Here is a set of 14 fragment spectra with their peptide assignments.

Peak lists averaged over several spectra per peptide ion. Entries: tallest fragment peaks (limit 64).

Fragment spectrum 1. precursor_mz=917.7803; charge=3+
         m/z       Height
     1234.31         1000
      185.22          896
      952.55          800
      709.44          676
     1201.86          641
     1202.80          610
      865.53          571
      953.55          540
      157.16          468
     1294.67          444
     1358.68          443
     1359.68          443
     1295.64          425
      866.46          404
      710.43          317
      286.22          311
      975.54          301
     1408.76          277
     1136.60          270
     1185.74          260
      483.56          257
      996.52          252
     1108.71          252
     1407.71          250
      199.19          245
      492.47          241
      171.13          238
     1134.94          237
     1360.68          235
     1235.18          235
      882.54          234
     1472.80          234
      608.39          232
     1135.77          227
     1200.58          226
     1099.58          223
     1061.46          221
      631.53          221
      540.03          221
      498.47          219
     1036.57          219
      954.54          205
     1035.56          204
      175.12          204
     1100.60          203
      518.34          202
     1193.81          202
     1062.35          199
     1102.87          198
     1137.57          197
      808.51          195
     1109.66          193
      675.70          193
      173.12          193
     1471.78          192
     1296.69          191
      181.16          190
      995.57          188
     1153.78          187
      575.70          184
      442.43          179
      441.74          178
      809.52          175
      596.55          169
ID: LATPTFGDLNHLISATM(ox)SGVTC(cam)C(cam)LR, probability 99%
Annotated peaks: 157.16 [y(1)-H2O or a(2)], 175.12 [y(1)], 185.22 [b(2)], 286.22 [b(3)], 608.39 [y(4)], 631.53 [b(6)], 709.44 [y(5)], 710.43 [y(5) isotope], 808.51 [y(6)], 865.53 [y(7)], 866.46 [y(7) isotope], 952.55 [y(8)], 953.55 [y(8) isotope], 1061.46 [y(19)²⁺], 1099.58 [y(9)], 1134.94 [y(20)²⁺], 1200.58 [y(10)], 1358.68 [y(12)], 1359.68 [y(12) isotope], 1471.78 [y(13)]

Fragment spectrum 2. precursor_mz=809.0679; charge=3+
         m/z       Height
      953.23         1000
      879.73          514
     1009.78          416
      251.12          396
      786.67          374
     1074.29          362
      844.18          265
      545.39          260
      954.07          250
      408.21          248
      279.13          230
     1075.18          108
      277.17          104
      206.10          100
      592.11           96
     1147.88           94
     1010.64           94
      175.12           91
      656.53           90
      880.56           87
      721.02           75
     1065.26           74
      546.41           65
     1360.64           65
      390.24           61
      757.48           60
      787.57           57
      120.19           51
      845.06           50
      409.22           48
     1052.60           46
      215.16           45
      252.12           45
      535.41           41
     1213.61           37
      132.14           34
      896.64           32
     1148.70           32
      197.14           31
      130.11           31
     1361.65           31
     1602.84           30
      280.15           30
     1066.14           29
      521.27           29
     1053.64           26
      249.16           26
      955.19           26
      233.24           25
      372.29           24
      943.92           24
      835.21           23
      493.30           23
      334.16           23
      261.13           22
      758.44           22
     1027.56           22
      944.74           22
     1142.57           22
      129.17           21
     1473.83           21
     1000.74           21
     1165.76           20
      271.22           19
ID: MFEIFADMEELGVRPDGSIIR, probability 99%
Annotated peaks: 120.19 [immonium F], 175.12 [y(1)], 251.12 [a(2)], 271.22 [y(2)-NH3], 279.13 [b(2)], 390.24 [b(3)-H2O], 408.21 [b(3)], 409.22 [b(3) isotope], 521.27 [b(4)], 535.41 [y(10)²⁺], 545.39 [y(5)], 546.41 [y(5) isotope], 592.11 [y(11)²⁺], 656.53 [y(12)²⁺], 721.02 [y(13)²⁺], 757.48 [y(7)], 758.44 [y(7) isotope], 786.67 [y(14)²⁺], 844.18 [y(15)²⁺], 879.73 [y(16)²⁺], 953.23 [y(17)²⁺], 1009.78 [y(18)²⁺], 1052.60 [y(10)-NH3], 1053.64 [y(10)-NH3 isotope], 1074.29 [y(19)²⁺], 1147.88 [y(20)²⁺]

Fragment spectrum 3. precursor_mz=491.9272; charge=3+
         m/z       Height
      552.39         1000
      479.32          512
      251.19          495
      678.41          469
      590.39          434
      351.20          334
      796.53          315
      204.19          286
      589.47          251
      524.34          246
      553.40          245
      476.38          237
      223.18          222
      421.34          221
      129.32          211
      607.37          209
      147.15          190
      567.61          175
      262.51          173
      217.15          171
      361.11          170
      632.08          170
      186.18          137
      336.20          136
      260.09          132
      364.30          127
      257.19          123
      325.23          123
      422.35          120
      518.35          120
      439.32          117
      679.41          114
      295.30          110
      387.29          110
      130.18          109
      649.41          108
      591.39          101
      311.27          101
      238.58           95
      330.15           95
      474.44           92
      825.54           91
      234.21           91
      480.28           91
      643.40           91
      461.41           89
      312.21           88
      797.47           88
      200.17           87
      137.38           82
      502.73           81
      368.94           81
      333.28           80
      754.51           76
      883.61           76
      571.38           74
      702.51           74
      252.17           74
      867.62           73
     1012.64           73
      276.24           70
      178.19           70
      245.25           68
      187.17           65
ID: LHLGMPFAQGAFGK, probability 99%
Annotated peaks: 147.15 [y(1)], 186.18 [y(2)-H2O], 204.19 [y(2)], 223.18 [a(2)], 251.19 [b(2)], 325.23 [b(6)²⁺], 333.28 [y(3)-H2O], 336.20 [a(3)], 351.20 [y(3)], 364.30 [b(3)], 421.34 [b(4)], 479.32 [y(5)], 480.28 [y(5) isotope], 524.34 [a(5)], 552.39 [b(5)], 553.40 [b(5) isotope], 590.39 [y(6)-NH3], 591.39 [y(6)-NH3 isotope], 607.37 [y(6)], 649.41 [b(6)], 678.41 [y(7)], 679.41 [y(7) isotope], 796.53 [b(7)], 797.47 [b(7) isotope], 825.54 [y(8)], 867.62 [b(8)]

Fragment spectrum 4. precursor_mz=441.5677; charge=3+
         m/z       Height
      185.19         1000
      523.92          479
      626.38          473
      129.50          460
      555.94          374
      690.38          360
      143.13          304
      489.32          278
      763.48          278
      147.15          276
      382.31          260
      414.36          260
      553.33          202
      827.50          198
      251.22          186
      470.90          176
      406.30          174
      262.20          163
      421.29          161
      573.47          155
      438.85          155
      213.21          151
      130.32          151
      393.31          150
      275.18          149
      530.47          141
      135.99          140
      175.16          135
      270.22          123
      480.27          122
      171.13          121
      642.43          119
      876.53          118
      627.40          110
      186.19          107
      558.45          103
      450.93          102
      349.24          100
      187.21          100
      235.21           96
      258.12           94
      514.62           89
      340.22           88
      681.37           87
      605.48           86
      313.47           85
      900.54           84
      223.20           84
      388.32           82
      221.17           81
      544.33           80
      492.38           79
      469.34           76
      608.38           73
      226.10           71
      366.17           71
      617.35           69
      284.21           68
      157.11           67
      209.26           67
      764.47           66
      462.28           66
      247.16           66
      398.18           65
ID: LVGLLHHM(ox)GSDK, probability 99%
Annotated peaks: 147.15 [y(1)], 175.16 [y(3)²⁺], 185.19 [a(2)], 213.21 [b(2)], 262.20 [y(2)], 270.22 [b(3)], 349.24 [y(3)], 406.30 [y(4)], 414.36 [y(7)²⁺], 470.90 [y(8)²⁺], 553.33 [y(5)], 555.94 [y(10)²⁺], 605.48 [y(11)²⁺], 690.38 [y(6)], 827.50 [y(7)]

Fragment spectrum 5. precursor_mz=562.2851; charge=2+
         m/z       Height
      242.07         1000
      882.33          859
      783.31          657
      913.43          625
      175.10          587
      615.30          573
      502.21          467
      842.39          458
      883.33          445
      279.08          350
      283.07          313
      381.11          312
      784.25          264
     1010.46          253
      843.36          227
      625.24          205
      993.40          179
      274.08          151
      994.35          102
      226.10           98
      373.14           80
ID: LQVSADEFSK, probability 99%
Annotated peaks: 242.07 [b(2)], 381.11 [y(3)], 625.24 [y(5)], 783.31 [y(7)], 784.25 [y(7) isotope], 882.33 [y(8)], 883.33 [y(8) isotope], 993.40 [y(9)-NH3], 994.35 [y(9)-NH3 isotope], 1010.46 [y(9)]

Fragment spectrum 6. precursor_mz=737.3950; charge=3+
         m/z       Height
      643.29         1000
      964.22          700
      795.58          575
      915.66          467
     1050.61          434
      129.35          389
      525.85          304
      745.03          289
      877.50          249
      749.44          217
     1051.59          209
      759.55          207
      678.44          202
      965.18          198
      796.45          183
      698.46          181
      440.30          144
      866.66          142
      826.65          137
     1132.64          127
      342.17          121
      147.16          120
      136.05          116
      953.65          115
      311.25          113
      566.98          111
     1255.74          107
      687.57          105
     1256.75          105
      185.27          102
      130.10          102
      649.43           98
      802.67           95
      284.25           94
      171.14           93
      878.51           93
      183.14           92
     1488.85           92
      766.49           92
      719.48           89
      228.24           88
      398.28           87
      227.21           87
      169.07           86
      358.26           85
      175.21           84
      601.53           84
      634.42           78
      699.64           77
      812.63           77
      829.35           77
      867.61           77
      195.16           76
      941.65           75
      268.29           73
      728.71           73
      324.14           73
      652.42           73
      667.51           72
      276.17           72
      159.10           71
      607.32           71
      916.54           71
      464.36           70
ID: LGLPPEDPAAAKPSAPPPVEEK, probability 99%
Annotated peaks: 129.35 [y(1)-H2O], 147.16 [y(1)], 171.14 [b(2)], 276.17 [y(2)], 284.25 [b(3)], 398.28 [y(7)²⁺], 525.85 [y(10)²⁺], 601.53 [y(5)], 607.32 [b(6)], 643.29 [y(19)³⁺], 687.57 [y(14)-H2O²⁺], 698.46 [y(6)], 699.64 [y(6) isotope], 745.03 [y(15)²⁺], 795.58 [y(7)], 796.45 [y(7) isotope], 802.67 [y(16)²⁺], 866.66 [y(8)], 867.61 [y(8) isotope], 915.66 [y(18)²⁺], 953.65 [y(9)], 964.22 [y(19)²⁺], 1050.61 [y(10)], 1051.59 [y(10) isotope], 1488.85 [y(15)]

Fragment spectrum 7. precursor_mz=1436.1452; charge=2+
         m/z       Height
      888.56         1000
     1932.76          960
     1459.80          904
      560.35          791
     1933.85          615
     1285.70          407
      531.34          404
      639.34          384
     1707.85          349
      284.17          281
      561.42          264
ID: NWFTFNEPQTFSSFSYGTGIC(cam)APGR, probability 90%
Annotated peaks: 284.17 [b(2)-NH3], 531.34 [b(4)-H2O], 560.35 [y(5)], 561.42 [y(5) isotope], 888.56 [y(9)], 1285.70 [y(12)], 1459.80 [y(14)], 1707.85 [y(16)], 1932.76 [y(18)], 1933.85 [y(18) isotope]

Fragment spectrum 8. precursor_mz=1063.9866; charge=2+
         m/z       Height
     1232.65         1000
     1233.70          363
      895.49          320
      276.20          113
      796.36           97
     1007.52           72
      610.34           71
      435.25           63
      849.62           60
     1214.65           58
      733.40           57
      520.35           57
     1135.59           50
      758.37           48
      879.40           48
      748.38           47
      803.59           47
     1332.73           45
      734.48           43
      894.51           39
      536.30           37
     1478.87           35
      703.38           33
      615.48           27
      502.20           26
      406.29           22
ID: M(ox)KEDEFVPQQQQSTSSNK, probability 99%
Annotated peaks: 276.20 [b(2)], 435.25 [y(4)], 502.20 [b(4)-H2O], 520.35 [b(4)], 536.30 [y(5)], 733.40 [y(7)-H2O], 796.36 [b(6)], 879.40 [y(8)], 895.49 [b(7)], 1007.52 [y(9)], 1135.59 [y(10)], 1214.65 [y(11)-H2O], 1232.65 [y(11)], 1233.70 [y(11) isotope], 1478.87 [y(13)]

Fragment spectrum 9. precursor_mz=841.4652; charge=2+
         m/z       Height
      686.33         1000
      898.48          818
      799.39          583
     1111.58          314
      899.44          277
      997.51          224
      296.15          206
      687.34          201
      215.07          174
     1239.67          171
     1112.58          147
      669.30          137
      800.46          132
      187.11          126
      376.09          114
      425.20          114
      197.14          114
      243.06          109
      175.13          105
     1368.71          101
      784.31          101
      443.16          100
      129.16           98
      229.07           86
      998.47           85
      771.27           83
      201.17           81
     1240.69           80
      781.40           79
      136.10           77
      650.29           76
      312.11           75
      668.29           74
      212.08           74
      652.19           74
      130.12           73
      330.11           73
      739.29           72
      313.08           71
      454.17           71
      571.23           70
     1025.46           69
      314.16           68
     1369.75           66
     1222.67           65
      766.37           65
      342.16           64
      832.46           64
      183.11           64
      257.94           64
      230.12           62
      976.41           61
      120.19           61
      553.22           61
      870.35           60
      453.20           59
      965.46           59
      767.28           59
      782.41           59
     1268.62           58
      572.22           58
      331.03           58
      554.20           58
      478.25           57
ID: LTVEQNVVLPNVSNR, probability 99%
Annotated peaks: 175.13 [y(1)], 187.11 [a(2)], 197.14 [b(2)-H2O], 215.07 [b(2)], 296.15 [b(3)-H2O], 314.16 [b(3)], 376.09 [y(3)], 425.20 [b(4)-H2O], 443.16 [b(4)], 553.22 [b(5)-H2O], 669.30 [y(6)-NH3], 686.33 [y(6)], 687.34 [y(6) isotope], 766.37 [b(7)-H2O], 781.40 [y(7)-H2O], 784.31 [b(7)], 799.39 [y(7)], 800.46 [y(7) isotope], 832.46 [precursor-H2O²⁺], 898.48 [y(8)], 899.44 [y(8) isotope], 997.51 [y(9)], 998.47 [y(9) isotope], 1111.58 [y(10)], 1112.58 [y(10) isotope], 1222.67 [y(11)-NH3], 1239.67 [y(11)], 1240.69 [y(11) isotope], 1368.71 [y(12)], 1369.75 [y(12) isotope]

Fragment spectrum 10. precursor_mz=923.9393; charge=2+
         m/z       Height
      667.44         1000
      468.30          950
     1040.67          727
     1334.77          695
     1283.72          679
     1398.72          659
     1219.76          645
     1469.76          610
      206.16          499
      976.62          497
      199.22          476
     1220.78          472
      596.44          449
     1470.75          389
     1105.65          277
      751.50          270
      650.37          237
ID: MFVADGGELLM(ox)AQSYAK, probability 90%
Annotated peaks: 468.30 [y(4)], 596.44 [y(5)], 650.37 [a(7) or y(6)-NH3], 667.44 [y(6)], 1040.67 [y(9)], 1283.72 [y(12)], 1398.72 [y(13)], 1469.76 [y(14)], 1470.75 [y(14) isotope]

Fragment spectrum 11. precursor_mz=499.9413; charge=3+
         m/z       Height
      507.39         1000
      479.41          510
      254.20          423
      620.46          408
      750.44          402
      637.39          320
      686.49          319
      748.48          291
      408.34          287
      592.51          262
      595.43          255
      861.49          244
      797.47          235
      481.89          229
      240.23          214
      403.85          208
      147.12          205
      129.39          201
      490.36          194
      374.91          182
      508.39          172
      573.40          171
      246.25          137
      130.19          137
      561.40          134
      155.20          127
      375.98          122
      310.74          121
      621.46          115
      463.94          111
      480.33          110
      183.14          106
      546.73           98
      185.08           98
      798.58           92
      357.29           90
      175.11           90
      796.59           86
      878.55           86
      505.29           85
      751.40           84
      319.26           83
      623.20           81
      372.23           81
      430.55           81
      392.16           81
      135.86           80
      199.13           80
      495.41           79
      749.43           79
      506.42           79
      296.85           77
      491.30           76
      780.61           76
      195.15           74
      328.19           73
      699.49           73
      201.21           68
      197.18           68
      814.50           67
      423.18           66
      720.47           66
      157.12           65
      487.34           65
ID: PRPGVLQLM(ox)DEVK, probability 99%
Annotated peaks: 147.12 [y(1)], 246.25 [y(2)], 254.20 [b(2)], 310.74 [b(6)²⁺], 319.26 [y(5)²⁺], 357.29 [y(3)-H2O], 374.91 [b(7)²⁺], 408.34 [b(4)], 479.41 [a(5)], 487.34 [y(8)-H2O²⁺], 490.36 [y(4)], 491.30 [y(4) isotope], 507.39 [b(5)], 508.39 [b(5) isotope], 620.46 [b(6)], 621.46 [b(6) isotope], 623.20 [y(11)²⁺], 637.39 [y(5)], 748.48 [b(7)], 749.43 [b(7) isotope], 750.44 [y(6)], 751.40 [y(6) isotope], 861.49 [y(7)-NH3 or b(8)], 878.55 [y(7)]

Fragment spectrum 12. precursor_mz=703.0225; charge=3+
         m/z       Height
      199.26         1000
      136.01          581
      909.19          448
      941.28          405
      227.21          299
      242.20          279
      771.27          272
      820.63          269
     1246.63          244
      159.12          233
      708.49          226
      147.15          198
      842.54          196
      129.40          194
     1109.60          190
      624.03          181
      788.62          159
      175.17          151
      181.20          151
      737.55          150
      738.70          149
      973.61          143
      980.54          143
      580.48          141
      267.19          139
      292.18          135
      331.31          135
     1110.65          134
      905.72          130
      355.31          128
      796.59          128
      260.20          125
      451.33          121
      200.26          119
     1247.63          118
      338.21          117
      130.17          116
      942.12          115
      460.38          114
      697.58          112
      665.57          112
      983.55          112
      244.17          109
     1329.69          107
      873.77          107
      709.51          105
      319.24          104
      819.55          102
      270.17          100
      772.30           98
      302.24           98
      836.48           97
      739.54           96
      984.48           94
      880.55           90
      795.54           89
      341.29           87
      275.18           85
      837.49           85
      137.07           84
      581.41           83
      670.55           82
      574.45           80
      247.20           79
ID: LIAGIVFM(ox)HEQDYNEALK, probability 99%
Annotated peaks: 136.01 [immonium Y], 147.15 [y(1)], 199.26 [a(2)], 227.21 [b(2)], 242.20 [y(2)-H2O], 260.20 [y(2)], 331.31 [y(3)], 355.31 [b(4)], 460.38 [y(4)], 574.45 [y(5)], 624.03 [y(10)²⁺], 697.58 [y(11)²⁺], 737.55 [y(6)], 820.63 [y(13)²⁺], 905.72 [y(15)²⁺], 941.28 [y(16)²⁺], 980.54 [y(8)], 1109.60 [y(9)], 1110.65 [y(9) isotope], 1246.63 [y(10)], 1247.63 [y(10) isotope]

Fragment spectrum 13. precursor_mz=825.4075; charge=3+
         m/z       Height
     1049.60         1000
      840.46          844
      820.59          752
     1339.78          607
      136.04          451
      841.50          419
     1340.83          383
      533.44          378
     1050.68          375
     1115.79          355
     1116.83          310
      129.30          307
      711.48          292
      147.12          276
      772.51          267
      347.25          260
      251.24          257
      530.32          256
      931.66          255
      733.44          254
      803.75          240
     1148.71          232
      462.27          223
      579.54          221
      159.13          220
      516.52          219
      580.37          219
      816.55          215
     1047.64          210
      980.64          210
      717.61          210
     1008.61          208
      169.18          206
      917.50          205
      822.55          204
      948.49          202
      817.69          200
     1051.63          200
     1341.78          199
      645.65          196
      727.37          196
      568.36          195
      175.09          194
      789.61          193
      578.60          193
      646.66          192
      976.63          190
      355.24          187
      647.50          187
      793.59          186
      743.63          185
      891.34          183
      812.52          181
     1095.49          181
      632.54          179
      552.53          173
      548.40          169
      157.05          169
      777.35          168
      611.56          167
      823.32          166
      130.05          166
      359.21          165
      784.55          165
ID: LHSEIMEPASGSSVTQSTVADSLK, probability 99%
Annotated peaks: 147.12 [y(1)], 251.24 [b(2)], 347.25 [y(3)], 462.27 [y(4)], 533.44 [y(5)], 548.40 [b(10)²⁺], 611.56 [b(12)-H2O²⁺], 632.54 [y(6)], 711.48 [b(6)], 733.44 [y(7)], 820.59 [y(8)], 840.46 [b(7)], 841.50 [b(7) isotope], 1008.61 [b(9)], 1049.60 [y(10)], 1050.68 [y(10) isotope], 1095.49 [b(10)], 1148.71 [y(11)]

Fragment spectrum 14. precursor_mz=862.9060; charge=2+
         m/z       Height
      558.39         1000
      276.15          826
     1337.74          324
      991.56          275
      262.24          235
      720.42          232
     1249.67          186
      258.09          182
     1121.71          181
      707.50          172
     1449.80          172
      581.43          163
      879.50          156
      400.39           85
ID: M(ox)QLSEELTGYPPTDK, probability 90%
Annotated peaks: 258.09 [b(2)-H2O], 262.24 [y(2)], 276.15 [b(2)], 720.42 [y(6)], 991.56 [y(9)], 1249.67 [y(11)], 1449.80 [y(13)]

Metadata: Organism(s): Zea mays. Fragmentation was done with HCD. Fragment masses are of low resolution, good to about 0.5 m/z.